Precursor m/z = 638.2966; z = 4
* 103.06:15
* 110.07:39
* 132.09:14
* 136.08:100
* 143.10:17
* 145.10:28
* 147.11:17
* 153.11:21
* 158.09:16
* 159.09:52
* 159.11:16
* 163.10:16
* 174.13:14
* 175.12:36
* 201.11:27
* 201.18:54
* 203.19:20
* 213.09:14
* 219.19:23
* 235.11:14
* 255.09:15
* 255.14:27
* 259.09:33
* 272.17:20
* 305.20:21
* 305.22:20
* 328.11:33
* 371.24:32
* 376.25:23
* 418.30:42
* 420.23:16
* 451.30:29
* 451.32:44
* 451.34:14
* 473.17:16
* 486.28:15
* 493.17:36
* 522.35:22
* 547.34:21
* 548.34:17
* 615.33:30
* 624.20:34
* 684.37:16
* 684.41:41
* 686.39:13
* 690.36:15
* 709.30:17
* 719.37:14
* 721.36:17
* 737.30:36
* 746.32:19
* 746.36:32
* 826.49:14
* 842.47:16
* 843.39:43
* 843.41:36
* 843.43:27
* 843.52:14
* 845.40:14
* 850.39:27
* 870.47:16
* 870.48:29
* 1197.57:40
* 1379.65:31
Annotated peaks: {"110.07": "imm(H)", "136.08": "imm(Y)", "158.09": "y1-NH3", "159.09": "imm(W)", "175.12": "y1", "255.14": "y2-NH3", "272.17": "y2", "371.24": "y3", "418.30": "b1", "473.17": "int(PMED)", "547.34": "b2", "684.41": "b3", "690.36": "b9-H2O^2", "746.36": "y6", "843.41": "y7", "845.40": "b11-H2O^2", "870.48": "b4"}
Likeliest peptide: [iTRAQ8plex]-IEHWPDDLSFYPMEDVPR - secure
Molecular formula: C110[13C]7H168N27[15N]O34S; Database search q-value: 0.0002; Neutral mass: 2549.157 Da; Stretches of unproven order: P5-Y11, M13-D15

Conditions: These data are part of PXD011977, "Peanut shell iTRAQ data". Organism: Arachis hypogaea. Sample details: run type: fraction series; material: shell; extract: high-pH reversed-phase peptide fraction; itraq channels: mixed treatment conditions. The peptides come from proteins digested with trypsin. The instrument used was TripleTOF 5600.